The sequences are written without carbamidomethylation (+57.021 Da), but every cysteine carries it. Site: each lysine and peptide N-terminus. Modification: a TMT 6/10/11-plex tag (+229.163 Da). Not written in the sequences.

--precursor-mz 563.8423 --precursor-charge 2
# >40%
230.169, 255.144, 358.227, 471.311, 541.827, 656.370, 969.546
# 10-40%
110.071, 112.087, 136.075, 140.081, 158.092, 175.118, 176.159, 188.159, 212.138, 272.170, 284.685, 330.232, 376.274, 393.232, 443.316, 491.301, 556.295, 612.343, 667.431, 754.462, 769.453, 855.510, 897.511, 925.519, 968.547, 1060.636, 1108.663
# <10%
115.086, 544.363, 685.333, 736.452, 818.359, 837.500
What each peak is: 175.118 y1, 272.170 y2, 656.370 y6, 769.453 y7, 358.227 b1, 471.311 b2, 667.431 b4, 754.462 b5, 855.510 b6, 158.092 y1-NH3, 255.144 y2-NH3, 736.452 b5-H2O, 837.500 b6-H2O, 330.232 a1, 443.316 a2, 112.087 R-NH3 immonium, 230.169 tag ion
Best candidate: QIPVSTPR
ID confidence: 0.99
Modified residues: only the fixed ones; Molecular formula: C47[13C]4H88N13[15N]O14; Matched intensity: 59%; Bonds covered: 6 of 7; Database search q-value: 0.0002; Source protein: Fibronectin type-III domain-containing protein (NEMVEDRAFT_v1g240570, A7RTI0); Residues whose order the peaks leave open: P3-V4

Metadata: Sample origin: Nematostella vectensis. Proteins were digested with trypsin. The instrument used was Q Exactive.